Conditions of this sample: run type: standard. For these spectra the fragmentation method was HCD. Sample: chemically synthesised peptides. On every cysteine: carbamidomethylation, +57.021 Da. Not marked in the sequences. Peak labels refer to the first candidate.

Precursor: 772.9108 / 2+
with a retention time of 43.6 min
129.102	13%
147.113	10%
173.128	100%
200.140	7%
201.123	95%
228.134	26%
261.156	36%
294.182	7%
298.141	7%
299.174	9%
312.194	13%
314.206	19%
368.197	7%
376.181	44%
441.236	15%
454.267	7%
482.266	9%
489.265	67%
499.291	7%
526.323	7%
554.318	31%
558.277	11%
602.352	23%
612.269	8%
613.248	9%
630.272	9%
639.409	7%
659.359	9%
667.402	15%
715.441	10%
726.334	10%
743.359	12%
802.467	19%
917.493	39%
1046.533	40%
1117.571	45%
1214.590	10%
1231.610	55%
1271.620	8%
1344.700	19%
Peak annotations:
147.113 y1 +K
261.156 y2 +N
376.181 y3 +D
489.265 y4 +I
602.352 y5 +I
715.441 y6 +L
802.467 y7 +S
917.493 y8 +D
1046.533 y9 +E
1117.571 y10 +A
1231.610 y11 +N
1344.700 y12 +L
201.123 b2 +SI
314.206 b3 +L
499.291 b5 +NA
743.359 b7 +ED
129.102 y1-H2O
1214.590 y11-NH3
482.266 b5-NH3
726.334 b7-NH3
173.128 a2
200.140 internal LN-CO
228.134 internal LN
Rank 1: SILNAEDSLIIDNK - 99%
PTMs: none
Precursor mass error: -1.5 ppm
Intensity explained: 80%
Backbone bonds with an ion: 12 of 13
Neutral mass: 1543.807 Da
Order taken from the database: S1-I2